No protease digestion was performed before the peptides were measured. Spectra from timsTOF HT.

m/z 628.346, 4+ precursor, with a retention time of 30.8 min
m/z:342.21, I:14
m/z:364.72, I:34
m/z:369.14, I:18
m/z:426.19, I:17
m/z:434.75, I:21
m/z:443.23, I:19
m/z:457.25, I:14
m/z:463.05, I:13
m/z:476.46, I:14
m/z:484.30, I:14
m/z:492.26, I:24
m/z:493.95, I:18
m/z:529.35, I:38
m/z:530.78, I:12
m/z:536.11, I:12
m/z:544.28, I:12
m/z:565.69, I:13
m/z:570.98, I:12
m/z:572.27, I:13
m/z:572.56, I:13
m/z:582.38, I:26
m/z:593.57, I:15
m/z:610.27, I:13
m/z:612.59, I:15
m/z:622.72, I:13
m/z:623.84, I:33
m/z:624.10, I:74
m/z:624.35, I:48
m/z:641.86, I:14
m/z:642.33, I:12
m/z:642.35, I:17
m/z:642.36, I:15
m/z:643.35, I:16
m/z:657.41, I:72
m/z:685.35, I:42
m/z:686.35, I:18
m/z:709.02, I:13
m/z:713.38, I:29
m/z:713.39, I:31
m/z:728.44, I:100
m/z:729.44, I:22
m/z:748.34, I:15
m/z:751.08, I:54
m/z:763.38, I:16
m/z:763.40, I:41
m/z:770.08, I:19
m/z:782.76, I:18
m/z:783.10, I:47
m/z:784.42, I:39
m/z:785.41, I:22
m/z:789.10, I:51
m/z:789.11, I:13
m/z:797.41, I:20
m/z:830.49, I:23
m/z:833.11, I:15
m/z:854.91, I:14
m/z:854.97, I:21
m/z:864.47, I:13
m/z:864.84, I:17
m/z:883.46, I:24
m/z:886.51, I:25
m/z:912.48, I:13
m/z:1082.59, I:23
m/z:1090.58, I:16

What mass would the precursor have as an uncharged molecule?
Using (m/z − 1.00728) × 4, the mass is 2509.355 Da.

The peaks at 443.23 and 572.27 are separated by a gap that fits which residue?
Measured gap 129.04 versus residue mass 129.04: a match to glutamate (E).

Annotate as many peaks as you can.
* 364.72 = y6++
* 426.19 = b4-NH3
* 434.75 = y8-H2O++
* 443.23 = b4
* 457.25 = int TAQR
* 492.26 = b9++
* 529.35 = y4
* 572.27 = b5
* 623.84 = precursor-H2O++++
* 624.10 = precursor-NH3++++
* 624.35 = precursor-NH3++++ 13C
* 657.41 = y5
* 685.35 = b6
* 713.38 = b20+++
* 728.44 = y6
* 751.08 = b21+++
* 763.40 = b14++
* 784.42 = b7
* 854.97 = y16-H2O++
* 883.46 = b17-NH3++
* 886.51 = y8
* 912.48 = b8
* 1082.59 = b10

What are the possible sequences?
{"GKEQELVQAVKAEDVGTAQRLLQ": "confident"}

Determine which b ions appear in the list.
b4, b5, b6, b7, b8, b9, b10, b14, b20 and b21.

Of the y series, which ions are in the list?
y4, y5, y6 and y8.